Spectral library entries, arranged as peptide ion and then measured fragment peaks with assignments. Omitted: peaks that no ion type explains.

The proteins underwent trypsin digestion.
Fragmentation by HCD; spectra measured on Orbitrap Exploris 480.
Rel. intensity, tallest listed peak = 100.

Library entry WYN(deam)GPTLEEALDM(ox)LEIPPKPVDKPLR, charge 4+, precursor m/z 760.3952
136.076 9 immonium Y
159.092 26 immonium W
175.119 8 y1
197.128 5 int PV
215.139 7 int TL
226.155 8 int PK
243.134 12 int LE
259.093 6 int EE
261.127 5 int M(ox)L
263.070 11 int DM(ox)
322.155 18 a2
323.207 18 int PPK
350.150 5 b2
376.154 11 int LDM(ox)
385.259 5 y3
390.170 5 int M(ox)LE
412.753 8 y7²⁺
505.193 11 int DM(ox)LE
513.350 30 y4
525.323 4 y9²⁺
573.854 100 y10²⁺
630.398 11 y11²⁺
634.357 9 int PPKPVD
694.916 6 y12²⁺
695.419 7 y12²⁺ M+1
702.281 5 b6-H2O
720.297 5 b6
751.467 8 y13²⁺
751.963 9 y13²⁺ M+1
815.373 5 b7-H2O
824.500 25 y7
824.976 7 y14²⁺
833.383 9 b7
850.497 7 y15-CH4SO²⁺
850.994 10 y15-CH4SO²⁺ M+1
882.492 11 y15²⁺
939.032 7 y16²⁺
962.423 5 b8
974.542 5 y17²⁺
975.045 7 y17²⁺ M+1
1049.644 15 y9
1071.602 4 y19-CH4SO²⁺
1091.469 5 b9
1103.598 5 y19²⁺
1146.703 63 y10
1162.511 5 b10
1259.784 6 y11
Estimated confidence: 95%